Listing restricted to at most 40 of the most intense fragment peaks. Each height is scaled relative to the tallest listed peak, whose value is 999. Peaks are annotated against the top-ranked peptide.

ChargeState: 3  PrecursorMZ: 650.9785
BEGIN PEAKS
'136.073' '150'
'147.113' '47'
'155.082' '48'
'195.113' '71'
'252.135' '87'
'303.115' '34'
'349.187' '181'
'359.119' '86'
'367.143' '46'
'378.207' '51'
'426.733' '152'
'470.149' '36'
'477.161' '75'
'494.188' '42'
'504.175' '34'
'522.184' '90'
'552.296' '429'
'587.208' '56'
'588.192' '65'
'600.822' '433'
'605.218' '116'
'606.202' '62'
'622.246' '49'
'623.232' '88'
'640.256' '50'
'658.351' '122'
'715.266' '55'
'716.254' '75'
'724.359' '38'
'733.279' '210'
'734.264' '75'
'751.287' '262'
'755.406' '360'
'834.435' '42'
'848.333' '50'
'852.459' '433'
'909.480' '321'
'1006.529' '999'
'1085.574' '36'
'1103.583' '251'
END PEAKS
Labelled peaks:
147.11 → y1
658.35 → y6
755.41 → y7
378.21 → y7^2
852.46 → y8
426.73 → y8^2
909.48 → y9
1006.53 → y10
1103.58 → y11
552.30 → y11^2
600.82 → y12^2
359.12 → b3
522.18 → b4
623.23 → b5
751.29 → b6
1085.57 → y11-H2O
504.18 → b4-H2O
605.22 → b5-H2O
606.20 → b5-NH3
733.28 → b6-H2O
734.26 → b6-NH3
494.19 → a4
155.08 → PG internal
195.11 → PP internal
252.14 → PPG internal
349.19 → PPPG internal
136.07 → imm. Y
Proposed sequence: QDDYTQPPPGPPPSQAQK (prob. 99%)
Chemical formula: C85H127N23O30
Calculated mass: 1949.9119 Da
Precursor mass error: +0.9 ppm
Share of listed intensity explained: 89%
Bond coverage: 11 of 17
From protein: SPRY domain-containing protein (SMACR_00196, A0A8S9A6K9)
Location: 186-203
Measured neutral mass: 1949.914 Da

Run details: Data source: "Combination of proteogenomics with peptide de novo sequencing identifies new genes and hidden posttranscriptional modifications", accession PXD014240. Source species: Sordaria macrospora. Sample details: strain: R19027 (wild type); genotype: wild type; genome: PRJNA391581; material: mycelium; time: 7 days; medium: BMM liquid medium; method: trypsin digestion, pH 8. Protease: trypsin.